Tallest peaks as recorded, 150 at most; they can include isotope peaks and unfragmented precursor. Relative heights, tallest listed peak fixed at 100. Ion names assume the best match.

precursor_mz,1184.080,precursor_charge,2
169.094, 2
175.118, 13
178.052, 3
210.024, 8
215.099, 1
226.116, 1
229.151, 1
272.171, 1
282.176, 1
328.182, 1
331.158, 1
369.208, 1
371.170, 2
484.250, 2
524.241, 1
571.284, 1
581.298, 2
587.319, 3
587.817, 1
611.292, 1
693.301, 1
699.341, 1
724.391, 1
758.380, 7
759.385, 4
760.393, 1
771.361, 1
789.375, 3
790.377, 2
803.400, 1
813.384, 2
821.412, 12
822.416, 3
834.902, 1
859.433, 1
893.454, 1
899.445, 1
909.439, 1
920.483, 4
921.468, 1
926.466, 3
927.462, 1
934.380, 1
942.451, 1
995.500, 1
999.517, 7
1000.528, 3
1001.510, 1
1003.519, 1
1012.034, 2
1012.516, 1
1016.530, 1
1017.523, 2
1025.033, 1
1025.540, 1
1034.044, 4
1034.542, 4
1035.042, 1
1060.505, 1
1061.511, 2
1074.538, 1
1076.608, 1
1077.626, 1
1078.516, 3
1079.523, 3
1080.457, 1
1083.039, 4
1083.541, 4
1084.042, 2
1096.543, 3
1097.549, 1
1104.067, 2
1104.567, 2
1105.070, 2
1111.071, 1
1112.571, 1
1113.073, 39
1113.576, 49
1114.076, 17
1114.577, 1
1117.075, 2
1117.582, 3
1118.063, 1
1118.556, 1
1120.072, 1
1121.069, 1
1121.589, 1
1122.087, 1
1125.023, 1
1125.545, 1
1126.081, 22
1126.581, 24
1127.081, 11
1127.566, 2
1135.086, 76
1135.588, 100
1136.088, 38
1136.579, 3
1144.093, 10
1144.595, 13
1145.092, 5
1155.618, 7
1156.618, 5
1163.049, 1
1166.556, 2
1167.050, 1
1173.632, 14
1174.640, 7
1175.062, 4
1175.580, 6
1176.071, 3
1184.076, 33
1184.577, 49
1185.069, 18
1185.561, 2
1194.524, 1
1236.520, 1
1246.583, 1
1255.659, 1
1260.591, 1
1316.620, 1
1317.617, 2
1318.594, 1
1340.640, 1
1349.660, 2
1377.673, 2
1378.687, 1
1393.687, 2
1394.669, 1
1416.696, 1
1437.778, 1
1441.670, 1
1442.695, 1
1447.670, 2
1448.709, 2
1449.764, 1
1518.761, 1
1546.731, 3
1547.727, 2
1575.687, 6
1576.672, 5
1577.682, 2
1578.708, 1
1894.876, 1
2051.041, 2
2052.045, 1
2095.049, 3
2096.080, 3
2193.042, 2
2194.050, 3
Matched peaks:
175.118,y1
524.241,y4
611.292,y5
821.412,y7
920.483,y8
1076.608,y9
1173.632,y10
1340.640,y11
1441.670,y12
834.902,y14++
942.451,y17++
1083.039,y20++
371.170,b4
484.250,b5
571.284,b6
699.341,b8
813.384,b9
926.466,b10
1194.524,b12
1447.670,b14
1546.731,b15
2193.042,b21
803.400,y7-H2O
1155.618,y10-H2O
893.454,y17-H3PO4++
2051.041,y19-NH3
1025.540,y19-H2O++
1034.044,y20-H3PO4++
1074.538,y20-NH3++
909.439,b10-NH3
1096.543,b12-H3PO4
1349.660,b14-H3PO4
2095.049,b21-H3PO4
1518.761,a15
1135.086,prec-H3PO4++
1175.062,prec-H2O++
1175.580,prec-NH3++
1184.076,prec++
169.094,internal-AP
282.176,internal-PAL
369.208,internal-PALS
822.416,y7 13C
927.462,b10 13C
1034.542,y20-H3PO4++ 13C
1035.042,y20-H3PO4++ 13C2
1077.626,y9 13C
1083.541,y20++ 13C
1084.042,y20++ 13C2
1097.549,b12-H3PO4 13C
1135.588,prec-H3PO4++ 13C
1136.088,prec-H3PO4++ 13C2
1136.579,prec-H3PO4++ 13C3
1156.618,y10-H2O 13C
1174.640,y10 13C
1176.071,prec-NH3++ 13C
1184.577,prec++ 13C
1185.069,prec++ 13C2
1185.561,prec++ 13C3
1442.695,y12 13C
1547.727,b15 13C
2052.045,y19-NH3 13C
2096.080,b21-H3PO4 13C
2194.050,b21 13C
Top hit: MAPALSGANLTS[Phospho]PRVPLSAYDR (confidence 98%)
Modified residues: phosphorylation on S12
Backbone bonds with an ion: 15 of 21
From protein: Serine/arginine repetitive matrix protein 2 (Srrm2, Q8BTI8)
Organism: Mus musculus
Measured neutral mass: 2366.145 Da

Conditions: The biological source of the sample is Mus musculus. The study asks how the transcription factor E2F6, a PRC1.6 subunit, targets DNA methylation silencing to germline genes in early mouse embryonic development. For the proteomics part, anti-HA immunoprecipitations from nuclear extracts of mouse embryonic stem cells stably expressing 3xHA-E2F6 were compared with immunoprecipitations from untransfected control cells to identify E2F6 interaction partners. Sample conditions: strain: E14TG2a embryonic stem cells; material: nuclear extract; genotype: control (no tagged E2F6); treatment: anti-HA immunoprecipitation. Instrument of acquisition: Q Exactive Plus.